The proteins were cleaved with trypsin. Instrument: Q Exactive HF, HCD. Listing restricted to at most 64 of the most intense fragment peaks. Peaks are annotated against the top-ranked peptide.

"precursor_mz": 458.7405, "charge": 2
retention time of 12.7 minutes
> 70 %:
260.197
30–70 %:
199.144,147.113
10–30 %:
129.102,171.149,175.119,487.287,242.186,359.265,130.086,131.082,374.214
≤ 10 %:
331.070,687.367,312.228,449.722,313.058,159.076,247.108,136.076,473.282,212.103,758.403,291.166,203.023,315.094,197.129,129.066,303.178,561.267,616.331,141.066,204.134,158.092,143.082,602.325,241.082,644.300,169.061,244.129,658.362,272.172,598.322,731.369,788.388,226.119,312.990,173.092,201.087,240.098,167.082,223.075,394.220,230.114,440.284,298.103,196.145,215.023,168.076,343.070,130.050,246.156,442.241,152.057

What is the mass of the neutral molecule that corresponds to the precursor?
Mass (neutral) 915.466 Da, computed as (m/z − 1.00728) × 2.

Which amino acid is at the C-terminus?
That is lysine (K).

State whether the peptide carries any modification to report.
No, none to report.

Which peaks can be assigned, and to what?
mz,ion
147.113,y(1)
291.166,y(3)
487.287,y(5)
616.331,y(6)
687.367,y(7)
758.403,y(8)
159.076,b(2)
230.114,b(3)
129.102,y(1)-H2O
130.086,y(1)-NH3
598.322,y(6)-H2O
141.066,b(2)-H2O
212.103,b(3)-H2O
131.082,a(2)
226.119,int VGS-H2O
244.129,int VGS

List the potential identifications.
{"ASAAEPVGSK": "99%"}